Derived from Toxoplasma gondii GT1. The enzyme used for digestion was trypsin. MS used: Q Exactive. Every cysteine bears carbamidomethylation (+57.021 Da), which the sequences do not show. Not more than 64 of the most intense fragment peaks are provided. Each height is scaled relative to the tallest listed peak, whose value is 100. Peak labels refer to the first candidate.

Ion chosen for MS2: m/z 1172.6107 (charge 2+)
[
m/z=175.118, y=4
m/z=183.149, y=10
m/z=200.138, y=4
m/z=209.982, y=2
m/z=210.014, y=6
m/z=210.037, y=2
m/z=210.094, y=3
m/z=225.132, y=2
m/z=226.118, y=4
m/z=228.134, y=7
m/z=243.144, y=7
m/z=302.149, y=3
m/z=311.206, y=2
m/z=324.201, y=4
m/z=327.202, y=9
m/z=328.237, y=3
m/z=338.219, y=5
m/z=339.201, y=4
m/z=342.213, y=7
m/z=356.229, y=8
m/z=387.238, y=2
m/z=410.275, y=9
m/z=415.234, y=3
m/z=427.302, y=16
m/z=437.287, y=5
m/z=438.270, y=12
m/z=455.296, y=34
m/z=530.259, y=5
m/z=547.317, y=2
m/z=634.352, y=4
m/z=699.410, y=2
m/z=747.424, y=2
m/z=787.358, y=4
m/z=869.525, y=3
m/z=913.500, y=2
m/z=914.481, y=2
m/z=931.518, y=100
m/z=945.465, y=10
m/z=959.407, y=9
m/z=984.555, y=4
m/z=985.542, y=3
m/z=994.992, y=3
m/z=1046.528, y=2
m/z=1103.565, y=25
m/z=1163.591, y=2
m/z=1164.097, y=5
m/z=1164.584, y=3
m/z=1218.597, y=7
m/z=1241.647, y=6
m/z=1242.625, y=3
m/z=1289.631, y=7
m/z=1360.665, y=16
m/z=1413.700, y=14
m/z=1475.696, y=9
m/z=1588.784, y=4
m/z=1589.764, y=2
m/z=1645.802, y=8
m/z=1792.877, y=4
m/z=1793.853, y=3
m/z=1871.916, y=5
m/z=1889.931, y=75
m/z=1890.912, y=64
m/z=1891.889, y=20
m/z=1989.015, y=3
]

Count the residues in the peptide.
Residues: 23.

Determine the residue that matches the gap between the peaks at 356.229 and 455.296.
They sit 99.067 apart, and that matches valine (V) (residue mass 99.068).

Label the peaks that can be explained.
ion	m/z
y1	175.12
int(NI-28)	200.14
b2-18	225.13
b2-17	226.12
int(NI)	228.13
b2	243.14
int(PFG)	302.15
int(NIV)	327.20
a3	328.24
b3-18	338.22
b3-17	339.20
b3	356.23
int(PFGL)	415.23
a4	427.30
b4-18	437.29
b4-17	438.27
b4	455.30
int(PFGLD)	530.26
y5	547.32
y6	634.35
b6	699.41
y7	747.42
b8	869.53
y9-18	913.50
y9-17	914.48
y9	931.52
y19^2	945.47
b9	984.56
y20^2	994.99
y11	1103.57
precursor-18^2	1163.59
precursor-17^2	1164.10
y12	1218.60
b12	1241.65
y13	1289.63
y14	1360.67
b14	1413.70
y15	1475.70
y16	1588.78
y17	1645.80
y18	1792.88
y19-18	1871.92
y19	1889.93
y20	1989.02

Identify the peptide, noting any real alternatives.
KNIVPFGLDAADGDPSLSATTVR 0.99

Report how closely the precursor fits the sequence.
m/z calculated: 1172.6108. Resulting error: -0.1 ppm.

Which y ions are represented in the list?
y1, y5, y6, y7, y9, y11, y12, y13, y14, y15, y16, y17, y18, y19 and y20.